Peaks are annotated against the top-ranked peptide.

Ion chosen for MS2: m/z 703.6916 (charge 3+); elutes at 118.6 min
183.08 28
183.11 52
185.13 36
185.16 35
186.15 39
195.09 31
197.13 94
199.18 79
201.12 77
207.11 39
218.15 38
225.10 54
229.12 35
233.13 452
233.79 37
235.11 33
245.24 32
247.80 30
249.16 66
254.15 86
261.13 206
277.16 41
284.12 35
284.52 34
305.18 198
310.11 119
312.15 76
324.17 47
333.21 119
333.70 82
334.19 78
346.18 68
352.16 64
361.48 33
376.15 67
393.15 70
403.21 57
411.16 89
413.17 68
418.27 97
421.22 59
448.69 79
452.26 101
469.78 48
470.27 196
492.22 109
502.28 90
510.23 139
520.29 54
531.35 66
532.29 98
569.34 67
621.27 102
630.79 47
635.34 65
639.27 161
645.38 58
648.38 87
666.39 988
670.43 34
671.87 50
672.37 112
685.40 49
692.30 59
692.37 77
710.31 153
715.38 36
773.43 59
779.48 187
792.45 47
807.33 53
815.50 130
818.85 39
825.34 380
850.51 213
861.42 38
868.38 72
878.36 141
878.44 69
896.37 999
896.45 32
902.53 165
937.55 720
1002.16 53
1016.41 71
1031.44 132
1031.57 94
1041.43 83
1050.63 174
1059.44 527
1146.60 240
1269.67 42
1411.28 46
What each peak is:
183.11	internal-TV-H2O
185.13	internal-AL
195.09	internal-GH
197.13	internal-PV
201.12	internal-TV
207.11	internal-AY-CO
225.10	internal-HS
229.12	internal-VE
235.11	internal-AY
249.16	internal-YI-CO
277.16	internal-YI
310.11	b3
324.17	internal-VHS
333.21	y3
333.70	y6^2
334.19	internal-PVH
393.15	b4-H2O
411.16	b4
413.17	b8^2
421.22	internal-PVHS
448.69	b9^2
452.26	y4-H2O
470.27	y4
492.22	b5-H2O
510.23	b5
520.29	internal-PVHSV
569.34	y5
639.27	b6
648.38	y6-H2O
666.39	y6
692.30	b7-H2O
710.31	b7
779.48	y7
807.33	b8-H2O
825.34	b8
850.51	y8
868.38	a9
878.36	b9-H2O
896.37	b9
937.55	y9
1031.44	a10
1041.43	b10-H2O
1050.63	y10
1059.44	b10
Proposed peptides: {"DGHTVEADAYISALPVHSVK": "99%"}
PTMs: none; Theoretical neutral mass: 2108.0538 Da; Share of listed intensity explained: 65%; Backbone bonds with an ion: 15 of 19; Organism: Chlorobaculum tepidum; Observed mass: 2108.053 Da
Probable co-eluting peptide: M[+15.9949]LDESGLNLISAK, charge 2, m/z 703.86; its peaks: y2 218.15, b2 261.13, y3 305.18, b3 376.15, y4 418.27, y5 531.35, y8 815.50, y9 902.53, y10 1031.57, y11 1146.60

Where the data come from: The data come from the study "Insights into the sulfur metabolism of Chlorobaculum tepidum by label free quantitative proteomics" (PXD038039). The biological material was derived from Chlorobaculum tepidum TLS. Experimental condition: material: whole cell lysate; time: 40 hours post incubation. The proteins had been digested by trypsin. Fragmentation was carried out by HCD.